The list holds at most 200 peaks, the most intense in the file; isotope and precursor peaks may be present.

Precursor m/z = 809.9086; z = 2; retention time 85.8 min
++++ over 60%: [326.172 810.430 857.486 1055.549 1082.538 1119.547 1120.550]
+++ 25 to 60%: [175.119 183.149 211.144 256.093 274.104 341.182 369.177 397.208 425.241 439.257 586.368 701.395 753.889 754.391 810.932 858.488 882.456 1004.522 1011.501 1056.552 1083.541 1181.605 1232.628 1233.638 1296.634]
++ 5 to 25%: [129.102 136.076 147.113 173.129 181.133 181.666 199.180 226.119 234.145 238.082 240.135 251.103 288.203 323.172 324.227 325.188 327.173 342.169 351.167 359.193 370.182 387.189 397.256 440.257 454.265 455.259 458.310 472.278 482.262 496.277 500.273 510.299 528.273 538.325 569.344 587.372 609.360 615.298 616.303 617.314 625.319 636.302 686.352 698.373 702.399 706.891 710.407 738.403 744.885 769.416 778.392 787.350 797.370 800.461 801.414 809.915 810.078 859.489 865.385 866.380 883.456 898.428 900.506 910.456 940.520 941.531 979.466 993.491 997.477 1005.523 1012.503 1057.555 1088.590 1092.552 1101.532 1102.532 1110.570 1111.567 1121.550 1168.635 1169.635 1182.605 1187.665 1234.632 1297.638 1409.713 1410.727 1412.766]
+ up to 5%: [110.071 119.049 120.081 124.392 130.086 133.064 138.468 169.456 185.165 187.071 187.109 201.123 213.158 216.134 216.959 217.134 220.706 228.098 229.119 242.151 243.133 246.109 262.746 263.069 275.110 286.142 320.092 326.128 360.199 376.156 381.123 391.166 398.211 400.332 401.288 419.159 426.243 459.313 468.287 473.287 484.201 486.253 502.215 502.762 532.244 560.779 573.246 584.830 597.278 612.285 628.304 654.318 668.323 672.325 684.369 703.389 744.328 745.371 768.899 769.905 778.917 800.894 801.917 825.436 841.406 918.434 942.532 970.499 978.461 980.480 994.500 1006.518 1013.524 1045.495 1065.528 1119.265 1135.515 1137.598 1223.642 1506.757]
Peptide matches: {"EGSLIDM[Oxidation]GVDQGLIR": "99%"}
Calculated monoisotopic mass: 1617.8032 Da
Share of listed intensity explained: 41%
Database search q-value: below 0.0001
Protein match: Protein RecA (recA, P9WHJ3)
Order taken from the database: E1-G2
Identified fragments: y1 = 175.119, y2 = 288.203, y3 = 401.288, y4 = 458.310, y5 = 586.368, y6 = 701.395, y7 = 800.461, y8 = 857.486, y9 = 1004.522, y9^2+ = 502.762, y10 = 1119.547, y11 = 1232.628, b2 = 187.071, b3 = 274.104, b4 = 387.189, b5 = 500.273, b6 = 615.298, b9 = 918.434, y5-NH3 = 569.344, y6-NH3 = 684.369, y9-CH4SO = 940.520, y10-CH4SO = 1055.549, y10-H2O = 1101.532, y10-NH3 = 1102.532, y11-CH4SO = 1168.635, b3-H2O = 256.093, b4-H2O = 369.177, b5-H2O = 482.262, b7-H2O = 744.328, a3 = 246.109, a4 = 359.193, a5 = 472.278, parent^2+ = 809.915, int. DM[Oxidation]G = 320.092, int. IDM[Oxidation] = 376.156, int. DM[Oxidation]GV = 419.159, b3 M+1 = 275.110, a4 M+1 = 360.199, b4-H2O M+1 = 370.182, y4 M+1 = 459.313, y5 M+1 = 587.372, y6 M+1 = 702.399, y8 M+1 = 858.488, y8 M+2 = 859.489, y9-CH4SO M+1 = 941.531, y9-CH4SO M+2 = 942.532, y9 M+1 = 1005.523, y9 M+2 = 1006.518, y10-CH4SO M+1 = 1056.552, y10-CH4SO M+2 = 1057.555, y10 M+1 = 1120.550, y10 M+2 = 1121.550, y11-CH4SO M+1 = 1169.635, y11 M+1 = 1233.638, y11 M+2 = 1234.632

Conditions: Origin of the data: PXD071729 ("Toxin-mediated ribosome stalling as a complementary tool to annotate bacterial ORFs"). This sample is of Mycobacterium tuberculosis H37Rv origin. Enzyme: trypsin. Tandem mass spectra were obtained on Orbitrap Eclipse.